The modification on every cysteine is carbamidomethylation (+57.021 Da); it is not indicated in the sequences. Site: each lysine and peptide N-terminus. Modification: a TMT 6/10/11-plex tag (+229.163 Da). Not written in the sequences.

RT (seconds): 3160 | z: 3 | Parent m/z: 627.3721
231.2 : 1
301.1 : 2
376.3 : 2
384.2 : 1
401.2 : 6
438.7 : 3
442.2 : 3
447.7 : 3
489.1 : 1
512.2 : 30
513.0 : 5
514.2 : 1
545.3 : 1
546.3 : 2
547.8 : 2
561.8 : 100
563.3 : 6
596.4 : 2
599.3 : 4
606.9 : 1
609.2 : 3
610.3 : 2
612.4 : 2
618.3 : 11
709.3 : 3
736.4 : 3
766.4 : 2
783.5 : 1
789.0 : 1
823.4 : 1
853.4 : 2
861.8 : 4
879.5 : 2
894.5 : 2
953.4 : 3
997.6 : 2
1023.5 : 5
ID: GQLAIAVDNIVRPER - highly likely, 90%
Intensity explained: 7%
Bond coverage: 4 of 14
Protein: HTH-type transcriptional regulator PunR (punR, P0ACR3)
Neutral mass: 1879.094 Da
Peak annotations:
y3 401.2
b4 599.3
b8 997.6
b14 2+ 853.4
b6-NH3 766.4

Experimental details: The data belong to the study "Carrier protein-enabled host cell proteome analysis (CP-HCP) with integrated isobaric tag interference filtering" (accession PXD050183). Derived from Escherichia coli. Conditions of this sample: strain: DH5-alpha; material: cell lysate digest; medium: LB broth. The digest was prepared with trypsin. MS/MS on Orbitrap Fusion, fragmentation by CID. Fragment tolerance: 0.5 m/z.